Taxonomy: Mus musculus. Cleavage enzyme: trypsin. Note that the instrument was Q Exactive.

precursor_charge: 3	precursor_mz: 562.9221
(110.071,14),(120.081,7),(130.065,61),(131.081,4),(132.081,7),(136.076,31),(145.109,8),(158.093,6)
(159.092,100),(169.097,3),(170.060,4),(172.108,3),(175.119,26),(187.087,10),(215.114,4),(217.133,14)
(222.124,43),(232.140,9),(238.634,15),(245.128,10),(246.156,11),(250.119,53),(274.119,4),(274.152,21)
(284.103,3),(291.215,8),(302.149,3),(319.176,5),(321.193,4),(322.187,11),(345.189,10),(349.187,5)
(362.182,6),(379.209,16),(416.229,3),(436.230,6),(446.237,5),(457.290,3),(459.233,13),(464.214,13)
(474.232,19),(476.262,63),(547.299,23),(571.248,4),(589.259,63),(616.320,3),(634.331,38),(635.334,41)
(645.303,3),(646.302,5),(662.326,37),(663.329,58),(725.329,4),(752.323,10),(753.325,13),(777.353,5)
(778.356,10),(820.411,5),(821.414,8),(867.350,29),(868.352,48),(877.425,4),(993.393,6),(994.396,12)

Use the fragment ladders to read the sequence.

Taking the precursor at m/z 562.9221 with its charge of 3+, we get a neutral mass of 1685.744 Da.

y series, C-terminal end first, starting from the mass of water plus a proton (19.018):
y1 175.119: +156.101 = R
y2 232.140: +57.021 = G
y3 379.209: +147.069 = F
y4 476.262: +97.053 = P
y5 547.299: +71.037 = A
y6 634.331: +87.032 = S
y7 820.411: +186.080 = W
MH+ minus the last y ion: 866.34 = a stretch that the mass alone does not identify

Here is the b series, read from the N-terminus and starting from a proton (1.007):
b1 274.152: +273.145 = E with the terminal +144.10
b2 345.189: +71.037 = A
b3 474.232: +129.043 = E
b4 589.259: +115.027 = D
b5 752.323: +163.064 = Y
b6 867.350: +115.027 = D

Matched to (itraq4)-EAEDYDWSAPFGR, 1685.744 Da calc.

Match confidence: 0.99
Assigned peaks:
imm F 120.081
imm Y 136.076
whole tag 145.109
y1-NH3 158.093
imm W 159.092
AP internal 169.097
y1 175.119
y2-NH3 215.114
PF-CO internal 217.133
y2 232.140
y4++ 238.634
PF internal 245.128
a1 246.156
WS internal 274.119
b1 274.152
PFG internal 302.149
b2 345.189
y3-NH3 362.182
y3 379.209
a3 446.237
y4-NH3 459.233
b3 474.232
y4 476.262
y5 547.299
b4-H2O 571.248
b4 589.259
y6-H2O 616.320
y6 634.331
b5 752.323
y7 820.411
b6 867.350